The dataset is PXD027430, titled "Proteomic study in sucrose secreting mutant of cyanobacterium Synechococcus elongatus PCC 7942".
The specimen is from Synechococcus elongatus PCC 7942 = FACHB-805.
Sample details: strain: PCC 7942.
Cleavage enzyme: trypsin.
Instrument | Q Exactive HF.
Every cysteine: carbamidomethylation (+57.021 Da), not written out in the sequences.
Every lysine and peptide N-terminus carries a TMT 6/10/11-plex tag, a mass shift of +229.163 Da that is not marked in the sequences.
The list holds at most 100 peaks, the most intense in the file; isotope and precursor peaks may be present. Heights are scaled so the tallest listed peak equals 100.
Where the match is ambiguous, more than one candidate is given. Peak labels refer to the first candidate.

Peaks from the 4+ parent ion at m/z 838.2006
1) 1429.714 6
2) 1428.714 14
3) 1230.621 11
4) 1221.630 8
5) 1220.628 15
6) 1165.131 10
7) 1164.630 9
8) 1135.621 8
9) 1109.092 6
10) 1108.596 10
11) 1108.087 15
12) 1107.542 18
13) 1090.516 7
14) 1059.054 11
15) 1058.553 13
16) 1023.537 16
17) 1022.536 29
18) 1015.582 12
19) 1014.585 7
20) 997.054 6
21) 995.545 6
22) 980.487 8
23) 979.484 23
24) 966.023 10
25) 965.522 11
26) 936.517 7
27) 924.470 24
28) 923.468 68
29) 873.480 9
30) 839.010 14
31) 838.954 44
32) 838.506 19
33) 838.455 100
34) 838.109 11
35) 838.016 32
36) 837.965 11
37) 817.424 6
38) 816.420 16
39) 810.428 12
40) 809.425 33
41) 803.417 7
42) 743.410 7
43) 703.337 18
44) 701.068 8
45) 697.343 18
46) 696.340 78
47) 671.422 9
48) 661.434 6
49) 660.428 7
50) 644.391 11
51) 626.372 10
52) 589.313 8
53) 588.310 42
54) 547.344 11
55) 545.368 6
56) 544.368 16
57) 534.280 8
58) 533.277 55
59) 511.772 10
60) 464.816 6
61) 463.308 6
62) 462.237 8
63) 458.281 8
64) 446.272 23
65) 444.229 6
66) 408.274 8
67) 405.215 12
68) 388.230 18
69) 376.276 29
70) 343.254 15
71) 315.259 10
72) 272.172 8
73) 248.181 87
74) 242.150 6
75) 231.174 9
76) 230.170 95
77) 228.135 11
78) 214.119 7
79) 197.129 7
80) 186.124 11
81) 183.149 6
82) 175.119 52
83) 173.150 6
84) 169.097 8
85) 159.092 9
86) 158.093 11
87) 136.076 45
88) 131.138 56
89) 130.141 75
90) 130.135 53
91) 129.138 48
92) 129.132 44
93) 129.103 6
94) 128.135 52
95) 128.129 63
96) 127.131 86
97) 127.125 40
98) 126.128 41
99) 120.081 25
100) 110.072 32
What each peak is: y1 = 175.119, y4 = 388.230, y6 = 588.310, y7 = 703.337, y8 = 816.420, y9 = 979.484, y10 = 1107.542, y11 = 1220.628, y15++ = 965.522, y17++ = 1058.553, y18++ = 1108.087, y19++ = 1164.630, b3 = 533.277, b4 = 696.340, b5 = 809.425, b6 = 923.468, b7 = 1022.536, b8 = 1135.621, b14++ = 997.054, y1-NH3 = 158.093, y10-NH3 = 1090.516, internal NV-CO = 186.124, internal NV = 214.119, internal IN = 228.135, internal LQ = 242.150, internal LQY = 405.215, immonium H = 110.072, immonium Y = 136.076, tag ion = 230.170, reporter = 126.128, reporter = 127.125, reporter = 127.131, reporter = 128.129, reporter = 128.135, reporter = 129.132, reporter = 129.138, reporter = 130.135, reporter = 130.141, reporter = 131.138, tag ion 13C = 231.174, b3 13C = 534.280, y6 13C = 589.313, b4 13C = 697.343, b5 13C = 810.428, y8 13C = 817.424, b6 13C = 924.470, y15++ 13C = 966.023, y9 13C = 980.487, b7 13C = 1023.537, y17++ 13C = 1059.054, y18++ 13C = 1108.596, y18++ 13C2 = 1109.092, y19++ 13C = 1165.131, y11 13C = 1221.630
Call: STDYINVIVADKQSHLQYLDAEAAAR - very strong
Monoisotopic mass: 3348.7720 Da; Precursor error: +0.4 ppm; Explained intensity: 68%; Species: Synechococcus elongatus